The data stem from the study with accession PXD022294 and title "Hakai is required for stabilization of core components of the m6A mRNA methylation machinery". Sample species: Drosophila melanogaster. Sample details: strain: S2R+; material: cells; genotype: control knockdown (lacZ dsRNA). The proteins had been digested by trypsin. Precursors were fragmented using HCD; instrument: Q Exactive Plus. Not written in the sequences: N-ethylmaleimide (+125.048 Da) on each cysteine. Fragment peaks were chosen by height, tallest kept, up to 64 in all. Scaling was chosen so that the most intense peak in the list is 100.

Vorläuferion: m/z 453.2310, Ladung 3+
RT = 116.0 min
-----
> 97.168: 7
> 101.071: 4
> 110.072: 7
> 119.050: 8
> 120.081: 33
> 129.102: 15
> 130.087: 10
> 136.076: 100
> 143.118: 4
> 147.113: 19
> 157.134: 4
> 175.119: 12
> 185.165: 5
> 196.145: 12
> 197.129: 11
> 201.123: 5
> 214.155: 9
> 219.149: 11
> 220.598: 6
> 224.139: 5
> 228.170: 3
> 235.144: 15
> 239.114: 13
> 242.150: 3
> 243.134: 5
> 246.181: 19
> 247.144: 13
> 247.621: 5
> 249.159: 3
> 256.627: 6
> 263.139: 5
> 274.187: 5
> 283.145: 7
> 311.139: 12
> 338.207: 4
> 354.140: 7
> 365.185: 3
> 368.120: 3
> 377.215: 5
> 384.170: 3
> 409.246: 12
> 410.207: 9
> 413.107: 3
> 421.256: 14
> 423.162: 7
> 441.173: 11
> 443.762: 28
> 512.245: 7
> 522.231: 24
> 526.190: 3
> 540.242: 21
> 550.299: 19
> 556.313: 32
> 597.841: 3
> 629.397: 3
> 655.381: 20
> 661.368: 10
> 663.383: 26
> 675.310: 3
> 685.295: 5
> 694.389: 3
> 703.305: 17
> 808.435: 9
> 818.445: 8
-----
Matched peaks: {"y1": 147.113, "y2": 246.181, "y3": 409.246, "y4": 556.313, "y5": 655.381, "y6": 818.445, "b2": 239.114, "b3": 354.140, "b4": 441.173, "b5": 540.242, "b6": 703.305, "y1-H2O": 129.102, "y1-NH3": 130.087, "y2-H2O": 228.170, "b4-H2O": 423.162, "b5-H2O": 522.231, "b6-H2O": 685.295, "a5": 512.245, "a6": 675.310, "int VF-CO": 219.149, "int VY-CO": 235.144, "int VF": 247.144, "int VY": 263.139, "int FY-CO": 283.145, "int FY": 311.139, "int YVF": 410.207, "Imm-H": 110.072, "Imm-F": 120.081, "Imm-Y": 136.076}
Candidate: THDSVYVFYVK (99%)
Modifications: none
Molecular formula: C65H92N14O18
Monoisotopic mass: 1356.6714 Da
Bonds covered: 9 of 10
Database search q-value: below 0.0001
Order not shown by the fragments: T1-H2